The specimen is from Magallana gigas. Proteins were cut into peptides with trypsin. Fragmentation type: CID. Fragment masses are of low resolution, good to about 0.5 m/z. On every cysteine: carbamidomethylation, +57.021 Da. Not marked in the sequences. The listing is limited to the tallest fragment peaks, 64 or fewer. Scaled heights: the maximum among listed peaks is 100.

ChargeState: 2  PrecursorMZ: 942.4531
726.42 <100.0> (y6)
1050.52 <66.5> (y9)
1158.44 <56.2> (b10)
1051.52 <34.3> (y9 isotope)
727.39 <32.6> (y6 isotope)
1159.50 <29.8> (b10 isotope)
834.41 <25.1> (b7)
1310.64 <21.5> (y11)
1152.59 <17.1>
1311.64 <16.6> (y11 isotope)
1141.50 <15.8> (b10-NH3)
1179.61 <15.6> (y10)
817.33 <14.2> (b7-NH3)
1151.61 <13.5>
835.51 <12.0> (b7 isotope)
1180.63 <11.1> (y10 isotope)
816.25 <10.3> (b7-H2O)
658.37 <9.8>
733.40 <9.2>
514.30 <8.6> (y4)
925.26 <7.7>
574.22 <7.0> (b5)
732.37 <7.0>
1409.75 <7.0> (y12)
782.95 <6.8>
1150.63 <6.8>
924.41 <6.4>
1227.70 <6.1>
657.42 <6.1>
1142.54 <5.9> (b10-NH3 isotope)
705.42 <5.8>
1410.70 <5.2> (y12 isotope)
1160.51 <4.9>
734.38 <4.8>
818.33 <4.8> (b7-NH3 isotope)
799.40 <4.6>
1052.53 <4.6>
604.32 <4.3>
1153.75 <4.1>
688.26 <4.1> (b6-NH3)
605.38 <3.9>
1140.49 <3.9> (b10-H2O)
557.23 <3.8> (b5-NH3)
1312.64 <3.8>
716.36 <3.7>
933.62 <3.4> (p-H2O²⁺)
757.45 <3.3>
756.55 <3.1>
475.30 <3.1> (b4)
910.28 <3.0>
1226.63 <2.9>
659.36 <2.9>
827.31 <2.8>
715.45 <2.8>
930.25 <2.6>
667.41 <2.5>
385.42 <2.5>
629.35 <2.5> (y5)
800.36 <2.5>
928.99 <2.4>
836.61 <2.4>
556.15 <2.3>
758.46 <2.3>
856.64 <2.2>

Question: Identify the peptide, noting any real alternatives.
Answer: TNQMVMEPNIPDEPLR - high, 99%

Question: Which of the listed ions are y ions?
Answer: y4, y5, y6, y9, y10, y11 and y12.